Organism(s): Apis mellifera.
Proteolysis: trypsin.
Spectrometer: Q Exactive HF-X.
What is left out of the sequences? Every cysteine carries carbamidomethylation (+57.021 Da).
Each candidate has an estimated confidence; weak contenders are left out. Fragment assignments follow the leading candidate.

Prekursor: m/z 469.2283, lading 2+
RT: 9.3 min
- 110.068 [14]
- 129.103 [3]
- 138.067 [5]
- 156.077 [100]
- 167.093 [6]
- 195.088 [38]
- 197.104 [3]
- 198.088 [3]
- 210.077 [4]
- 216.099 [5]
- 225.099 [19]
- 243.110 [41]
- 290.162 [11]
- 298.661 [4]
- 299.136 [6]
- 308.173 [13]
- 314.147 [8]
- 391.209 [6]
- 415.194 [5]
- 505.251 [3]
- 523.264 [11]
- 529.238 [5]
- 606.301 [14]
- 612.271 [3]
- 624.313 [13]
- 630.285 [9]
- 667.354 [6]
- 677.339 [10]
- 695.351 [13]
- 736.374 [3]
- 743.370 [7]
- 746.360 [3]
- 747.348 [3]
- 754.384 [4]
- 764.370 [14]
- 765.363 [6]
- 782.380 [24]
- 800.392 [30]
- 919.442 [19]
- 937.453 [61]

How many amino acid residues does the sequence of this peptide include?
The peptide has 9 residues.

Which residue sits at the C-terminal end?
H = histidine.

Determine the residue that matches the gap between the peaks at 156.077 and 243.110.
Here the gap is 87.033, a match for serine (S) with its residue mass of 87.032.

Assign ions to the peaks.
156.077: y1 | 243.110: y2 | 314.147: y3 | 415.194: y4 | 529.238: y5 | 630.285: y6 | 743.370: y7 | 800.392: y8 | 195.088: b2 | 308.173: b3 | 523.264: b5 | 624.313: b6 | 695.351: b7 | 782.380: b8 | 138.067: y1-H2O | 225.099: y2-H2O | 612.271: y6-H2O | 290.162: b3-H2O | 391.209: b4-H2O | 505.251: b5-H2O | 606.301: b6-H2O | 677.339: b7-H2O | 764.370: b8-H2O | 167.093: a2 | 667.354: a7 | 754.384: a8 | 937.453: precursor | 198.088: int. TN-H2O | 216.099: int. TN

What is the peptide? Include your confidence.
1) HGLTNTASH, probability 99%

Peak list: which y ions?
y1, y2, y3, y4, y5, y6, y7 and y8.

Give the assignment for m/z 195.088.
m/z 195.088 represents b2, namely the first 2 residues (HG), charge 1+.

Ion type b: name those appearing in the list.
b2, b3, b5, b6, b7 and b8.